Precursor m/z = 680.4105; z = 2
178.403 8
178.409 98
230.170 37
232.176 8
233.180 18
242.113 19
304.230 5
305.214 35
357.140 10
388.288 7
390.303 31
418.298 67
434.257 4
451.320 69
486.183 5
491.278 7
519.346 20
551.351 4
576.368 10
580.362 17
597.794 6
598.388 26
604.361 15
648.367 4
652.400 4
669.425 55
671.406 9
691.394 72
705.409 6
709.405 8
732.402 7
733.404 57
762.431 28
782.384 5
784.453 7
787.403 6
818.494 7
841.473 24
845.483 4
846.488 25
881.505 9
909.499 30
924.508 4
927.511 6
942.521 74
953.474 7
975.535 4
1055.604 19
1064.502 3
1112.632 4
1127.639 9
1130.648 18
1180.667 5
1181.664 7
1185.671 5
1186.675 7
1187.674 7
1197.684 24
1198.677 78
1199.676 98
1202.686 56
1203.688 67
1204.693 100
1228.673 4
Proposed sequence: [TMTpro]-ITGDAFK[TMTpro]
Estimated probability: 99%
Elemental formula: C50[13C]14H104N10[15N]4O17 | Theoretical neutral mass: 1358.8055 Da | Mass error: +0.7 ppm | Share of listed intensity explained: 38% | Bond coverage: 6 of 6 | Protein's organism: Homo sapiens
Explained peaks: 305.214 (whole tag); 390.303 (a1); 418.298 (b1); 451.320 (y1); 519.346 (b2); 576.368 (b3); 598.388 (y2); 652.400 (y3-17); 669.425 (y3); 671.406 (prec-18(2+)); 691.394 (b4); 762.431 (b5); 784.453 (y4); 841.473 (y5); 881.505 (a6); 909.499 (b6); 924.508 (y6-18); 942.521 (y6)

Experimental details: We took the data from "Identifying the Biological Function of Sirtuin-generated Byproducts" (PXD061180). Sample source (organism): Homo sapiens. Recorded for this sample: strain: HCT116; material: cell lysate; extract: soluble fraction after 48-58 °C heat gradient; multiplexed treatments: water control, O-acetyl-ADP-ribose, ADP-ribose, nicotinamide, NAD, AMP (1 mM each). Proteolysis was carried out with trypsin. Which instrument and fragmentation? Orbitrap Fusion Lumos and HCD.